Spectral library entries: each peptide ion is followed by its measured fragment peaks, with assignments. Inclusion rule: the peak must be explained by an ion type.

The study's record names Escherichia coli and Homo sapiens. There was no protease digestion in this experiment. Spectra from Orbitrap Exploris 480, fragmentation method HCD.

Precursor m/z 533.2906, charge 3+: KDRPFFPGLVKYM
120.081 71 immonium F
136.076 100 immonium Y
150.058 10 y1
268.165 16 internal PGL
313.121 15 y2
367.235 12 internal PGLV
382.216 32 b3-H2O
396.214 8 b6++
404.226 18 y7++
441.214 14 y3
495.331 6 internal PGLVK
529.792 9 b9++
540.286 6 y4
616.359 6 a5
627.319 11 b5-NH3
644.357 13 b5
653.369 6 y5
658.393 8 internal PGLVKY
710.394 13 y6
716.382 7 b12-NH3++
763.426 24 a6
774.385 10 b6-NH3
791.422 26 b6
807.440 19 y7
945.494 9 b8
1058.583 10 b9
1129.647 7 a10
1157.645 8 b10
Match confidence: 0.99